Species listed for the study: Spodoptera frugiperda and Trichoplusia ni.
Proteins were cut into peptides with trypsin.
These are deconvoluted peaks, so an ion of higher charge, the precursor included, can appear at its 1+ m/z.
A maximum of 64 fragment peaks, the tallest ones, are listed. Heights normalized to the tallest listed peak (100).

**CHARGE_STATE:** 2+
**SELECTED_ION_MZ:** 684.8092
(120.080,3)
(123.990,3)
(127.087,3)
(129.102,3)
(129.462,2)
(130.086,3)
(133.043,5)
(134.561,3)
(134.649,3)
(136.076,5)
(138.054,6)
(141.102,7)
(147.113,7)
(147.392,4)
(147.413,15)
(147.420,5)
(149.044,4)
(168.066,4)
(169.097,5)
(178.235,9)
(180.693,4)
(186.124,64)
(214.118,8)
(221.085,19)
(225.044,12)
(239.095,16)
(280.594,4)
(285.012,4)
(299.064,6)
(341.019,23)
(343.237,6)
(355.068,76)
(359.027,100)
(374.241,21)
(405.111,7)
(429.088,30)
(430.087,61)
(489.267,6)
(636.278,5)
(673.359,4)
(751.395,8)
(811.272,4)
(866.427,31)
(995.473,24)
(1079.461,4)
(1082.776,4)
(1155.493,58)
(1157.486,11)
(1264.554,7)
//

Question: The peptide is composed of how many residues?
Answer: Length: 12 residues.

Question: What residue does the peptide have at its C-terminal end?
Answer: K, lysine.

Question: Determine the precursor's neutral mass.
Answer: Take the m/z, subtract 1.00728, multiply what remains by 2, and you get 1367.604 Da.

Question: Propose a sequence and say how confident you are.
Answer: NVC[Carbamidomethyl]EDYVDGAVK
Confidence in the match: confident

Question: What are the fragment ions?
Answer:
- y_1+, 147.113
- y_4+, 374.241
- y_5+, 489.267
- y_7+, 751.395
- y_8+, 866.427
- y_9+, 995.473
- y_10+, 1155.493
- b_2+, 214.118
- y_1-H2O+, 129.102
- y_1-NH3+, 130.086
- a_2+, 186.124
- internal C[Carbamidomethyl]ED, 405.111
- imm. C(cam), 133.043
- imm. Y, 136.076

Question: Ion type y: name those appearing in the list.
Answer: y1, y4, y5, y7, y8, y9 and y10.